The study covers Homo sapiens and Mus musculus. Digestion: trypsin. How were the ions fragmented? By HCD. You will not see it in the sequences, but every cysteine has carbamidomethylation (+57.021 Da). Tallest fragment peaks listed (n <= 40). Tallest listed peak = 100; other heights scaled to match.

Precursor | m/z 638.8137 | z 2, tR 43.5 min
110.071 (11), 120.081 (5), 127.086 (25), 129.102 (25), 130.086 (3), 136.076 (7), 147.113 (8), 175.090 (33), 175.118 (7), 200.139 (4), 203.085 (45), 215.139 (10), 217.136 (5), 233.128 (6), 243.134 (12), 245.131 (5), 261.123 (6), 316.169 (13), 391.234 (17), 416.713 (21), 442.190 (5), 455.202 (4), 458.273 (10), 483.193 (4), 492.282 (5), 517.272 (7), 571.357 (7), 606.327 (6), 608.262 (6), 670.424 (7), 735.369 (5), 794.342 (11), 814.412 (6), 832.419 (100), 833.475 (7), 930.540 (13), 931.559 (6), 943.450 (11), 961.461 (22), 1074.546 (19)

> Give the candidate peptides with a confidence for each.
AMLEPENTPFK
Estimated probability: 99%

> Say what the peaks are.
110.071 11 n/a
120.081 5 F immonium
127.086 25 n/a
129.102 25 y1-H2O
130.086 3 y1-NH3
136.076 7 n/a
147.113 8 y1
175.090 33 a2
175.118 7 n/a
200.139 4 n/a
203.085 45 b2
215.139 10 int. LE-CO
217.136 5 int. ML-CO
233.128 6 n/a
243.134 12 int. LE
245.131 5 int. ML
261.123 6 n/a
316.169 13 b3
391.234 17 y3
416.713 21 y7^2
442.190 5 int. PENT
455.202 4 n/a
458.273 10 n/a
483.193 4 n/a
492.282 5 y4
517.272 7 n/a
571.357 7 n/a
606.327 6 y5
608.262 6 n/a
670.424 7 n/a
735.369 5 y6
794.342 11 n/a
814.412 6 y7-H2O
832.419 100 y7
833.475 7 n/a
930.540 13 n/a
931.559 6 n/a
943.450 11 y8-H2O
961.461 22 y8
1074.546 19 y9

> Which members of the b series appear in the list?
b2 and b3.

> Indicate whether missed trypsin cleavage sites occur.
The peptide contains none.

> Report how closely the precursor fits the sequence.
The theoretical m/z is 638.8157, which gives an error of -3.2 ppm.

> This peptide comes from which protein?
DmX-like protein 2 (DMXL2, Q8TDJ6, Homo sapiens), residues 2592 to 2602; number of other genes with the same peptide: 1.